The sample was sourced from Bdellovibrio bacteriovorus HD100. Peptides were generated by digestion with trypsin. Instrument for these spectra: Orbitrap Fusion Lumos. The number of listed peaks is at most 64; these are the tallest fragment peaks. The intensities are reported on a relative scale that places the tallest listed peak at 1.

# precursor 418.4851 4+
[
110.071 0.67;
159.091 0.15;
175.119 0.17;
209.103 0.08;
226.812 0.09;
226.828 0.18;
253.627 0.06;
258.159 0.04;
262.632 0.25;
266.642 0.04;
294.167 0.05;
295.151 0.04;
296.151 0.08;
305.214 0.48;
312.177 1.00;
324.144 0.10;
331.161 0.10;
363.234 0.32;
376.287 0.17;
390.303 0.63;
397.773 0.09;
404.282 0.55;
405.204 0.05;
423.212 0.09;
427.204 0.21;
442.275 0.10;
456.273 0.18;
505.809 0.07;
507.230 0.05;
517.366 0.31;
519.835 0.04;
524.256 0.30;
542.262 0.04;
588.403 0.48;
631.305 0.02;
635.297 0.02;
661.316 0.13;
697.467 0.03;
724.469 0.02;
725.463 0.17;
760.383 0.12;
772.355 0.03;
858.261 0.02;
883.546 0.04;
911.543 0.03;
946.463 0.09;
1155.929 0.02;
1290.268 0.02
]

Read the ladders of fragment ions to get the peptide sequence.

The precursor sits at m/z 418.4851 with charge 4+, so the neutral mass is 1669.911 Da.

The y ladder begins at 19.018 (water plus a proton) and is read from the C-terminus:
y1 175.119: +156.101 = R
y2 312.177: +137.058 = H
y3 427.204: +115.027 = D
y4 524.256: +97.052 = P
y5 661.316: +137.060 = H
y6 760.383: +99.067 = V
y7 946.463: +186.080 = W
Mass difference, last y ion to MH+: 724.46 = a gap (residues unknown)

b ladder, starting at 1.007 for a proton, read from the N-terminus:
b1 404.282: +403.275 = V with the terminal +304.21
b2 517.366: +113.084 = L/I
b3 588.403: +71.037 = A
b4 725.463: +137.060 = H
b5 911.543: +186.080 = W

Answer: the peptide is (+304.21)-VLAHWVHPDHR, with calculated mass 1669.913 Da. The ladders do not distinguish L from I.

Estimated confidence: 99%
Matched peaks: y1 = 175.119 | y2 = 312.177 | y3 = 427.204 | y4 = 524.256 | y4++ = 262.632 | y5 = 661.316 | y5++ = 331.161 | y6 = 760.383 | y7 = 946.463 | y8++ = 542.262 | b1 = 404.282 | b2 = 517.366 | b3 = 588.403 | b4 = 725.463 | b4++ = 363.234 | b5 = 911.543 | b5++ = 456.273 | b6++ = 505.809 | y2-H2O = 294.167 | y2-NH3 = 295.151 | y4-NH3 = 507.230 | y4-H2O++ = 253.627 | a1 = 376.287 | a4 = 697.467 | a5 = 883.546 | int(AH) = 209.103 | int(HW-CO) = 296.151 | int(HW) = 324.144 | int(HWV) = 423.212 | immonium H = 110.071 | immonium W = 159.091 | cleaved tag = 305.214